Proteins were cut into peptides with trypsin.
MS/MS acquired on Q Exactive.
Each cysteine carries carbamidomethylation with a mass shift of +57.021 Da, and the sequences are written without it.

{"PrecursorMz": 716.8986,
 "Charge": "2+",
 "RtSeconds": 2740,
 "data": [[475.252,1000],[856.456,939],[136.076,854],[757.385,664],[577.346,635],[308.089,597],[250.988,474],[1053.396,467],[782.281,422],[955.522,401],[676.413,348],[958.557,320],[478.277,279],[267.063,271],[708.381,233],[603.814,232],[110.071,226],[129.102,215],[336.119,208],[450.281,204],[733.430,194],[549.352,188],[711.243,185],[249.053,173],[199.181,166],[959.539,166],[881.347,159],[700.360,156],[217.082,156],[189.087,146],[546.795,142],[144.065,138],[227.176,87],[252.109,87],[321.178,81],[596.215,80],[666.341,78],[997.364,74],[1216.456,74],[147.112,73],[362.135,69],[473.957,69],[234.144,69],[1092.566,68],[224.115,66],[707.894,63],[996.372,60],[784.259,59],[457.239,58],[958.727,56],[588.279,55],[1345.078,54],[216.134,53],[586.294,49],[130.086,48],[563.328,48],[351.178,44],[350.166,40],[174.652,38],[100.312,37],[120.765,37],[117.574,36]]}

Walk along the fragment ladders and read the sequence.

The neutral mass calculated from the precursor m/z 716.8986 and charge 2+ is 1431.783 Da.

y fragments, read from the C-terminus, starting with one water and one proton (19.018):
y1 147.112: +128.094 = K
y2 234.144: +87.032 = S
y3 321.178: +87.034 = S
y5 475.252: +154.074 = a gap consistent with G + P
y7 700.360: +225.108 = a gap consistent with P + Q
y8 757.385: +57.025 = G
y9 856.456: +99.071 = V
y10 955.522: +99.066 = V
y11 1092.566: +137.044 = H
Between the last y ion and the whole peptide (MH+): 340.22 = residues not identified by this step

The b series is read from the N-terminus and starts from a proton (1.007):
b2 227.176: +226.169 = a mass that would fit L/I + L/I
b4 478.277: +251.101 = a gap consistent with H + N
b5 577.346: +99.069 = V
b6 676.413: +99.067 = V
b7 733.430: +57.017 = G
b9 958.557: +225.127 = a gap consistent with P + Q

From b 227.176, y 1092.566 and the neutral mass: 114.06 = N

These steps get as far as <gap 226.169>NHVVG<gap 225.127><gap 154.074>SSK, leaving the gaps open.

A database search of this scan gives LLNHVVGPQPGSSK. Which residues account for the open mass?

LL weighs 226.168, for the gap of 226.169.
PQ weighs 225.111, for the gap of 225.127.
PG weighs 154.074, for the gap of 154.074.
Whole peptide: calculated 1431.783 Da, measured 1431.783.

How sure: near certain, 99%
Fragment assignments:
110.07: immonium H
129.10: y1-H2O
130.09: y1-NH3
147.11: y1
199.18: a2
216.13: y2-H2O
224.12: internal NH-CO
227.18: b2
234.14: y2
252.11: internal NH
321.18: y3
351.18: internal NHV
450.28: a4
457.24: y5-H2O
475.25: y5
478.28: b4
546.80: y11++
549.35: a5
577.35: b5
586.29: y6-NH3
603.81: y12++
676.41: b6
700.36: y7
707.89: prec-H2O++
708.38: prec-NH3++
733.43: b7
757.39: y8
856.46: y9
955.52: y10
958.56: b9
1092.57: y11